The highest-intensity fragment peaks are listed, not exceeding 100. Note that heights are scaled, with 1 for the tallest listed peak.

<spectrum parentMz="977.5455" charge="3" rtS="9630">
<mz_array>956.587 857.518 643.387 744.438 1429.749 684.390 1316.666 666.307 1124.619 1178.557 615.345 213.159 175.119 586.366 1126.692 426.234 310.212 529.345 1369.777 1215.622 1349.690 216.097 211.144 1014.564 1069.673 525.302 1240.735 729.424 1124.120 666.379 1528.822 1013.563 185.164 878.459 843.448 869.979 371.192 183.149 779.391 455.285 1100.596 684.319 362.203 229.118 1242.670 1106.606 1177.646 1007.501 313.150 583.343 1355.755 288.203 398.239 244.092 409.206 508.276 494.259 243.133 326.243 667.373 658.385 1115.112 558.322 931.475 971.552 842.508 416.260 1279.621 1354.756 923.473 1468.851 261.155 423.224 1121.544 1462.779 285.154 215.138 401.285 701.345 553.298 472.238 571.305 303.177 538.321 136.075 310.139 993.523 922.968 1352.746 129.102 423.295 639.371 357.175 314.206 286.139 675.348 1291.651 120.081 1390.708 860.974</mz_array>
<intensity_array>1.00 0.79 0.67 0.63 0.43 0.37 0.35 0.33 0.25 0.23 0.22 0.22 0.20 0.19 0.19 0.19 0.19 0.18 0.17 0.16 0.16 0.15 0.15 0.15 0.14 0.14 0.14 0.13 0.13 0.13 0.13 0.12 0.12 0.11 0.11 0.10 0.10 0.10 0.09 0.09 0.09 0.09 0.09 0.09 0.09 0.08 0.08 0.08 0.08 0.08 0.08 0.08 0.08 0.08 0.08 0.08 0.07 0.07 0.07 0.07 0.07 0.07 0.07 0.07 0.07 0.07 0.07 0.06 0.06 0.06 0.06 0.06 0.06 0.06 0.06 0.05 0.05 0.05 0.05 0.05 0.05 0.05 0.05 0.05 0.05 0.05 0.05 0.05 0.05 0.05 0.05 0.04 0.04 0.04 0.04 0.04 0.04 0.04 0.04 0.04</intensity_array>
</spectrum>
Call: LVLEQTPPDLAGDIVENGIVLTGGGALIR
Conf.: 99%
Could also be: none
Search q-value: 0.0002
Neutral mass: 2929.615 Da
Order not fixed by the main ion series: L1-V2, P7-D9, G12-D13, G25-A26
Identified fragments: y1 at 175.119, y2 at 288.203, y3 at 401.285, y5 at 529.345, y6 at 586.366, y7 at 643.387, y8 at 744.438, y9 at 857.518, y10 at 956.587, y11 at 1069.673, y12 at 1126.692, y13 at 1240.735, y14 at 1369.777, y15 at 1468.851, y23²⁺ at 1124.120, b2 at 213.159, b3 at 326.243, b4 at 455.285, b5 at 583.343, b6 at 684.390, b9 at 993.523, b10 at 1106.606, b11 at 1177.646, b13 at 1349.690, b14 at 1462.779, y14-NH3 at 1352.746, y23-H2O²⁺ at 1115.112, b6-H2O at 666.379, a2 at 185.164, internal LT at 215.138, internal TGG at 216.097, internal DL at 229.118, internal LE at 243.133, internal EN at 244.092, internal NGI at 285.154, internal GDI at 286.139, internal PPD at 310.139, internal VLT at 314.206, internal DLAG at 357.175, internal LEQ at 371.192, internal PPDL at 423.224, internal LEQT at 472.238, internal PPDLA at 494.259, y23²⁺ isotope at 1124.619

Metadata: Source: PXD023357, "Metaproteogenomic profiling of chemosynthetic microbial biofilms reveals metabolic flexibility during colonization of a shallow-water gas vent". The sample: organism: microbial mat metagenome (Epsilon- and Gammaproteobacteria); material: filamentous microbial biofilm; setting: shallow-water marine gas vent, about 3 m depth; extract: total protein, Laemmli buffer and urea, in-gel trypsin digest; method: label-free nanoLC-MS/MS, C18, Q Exactive HF, data-dependent acquisition. Protease: trypsin.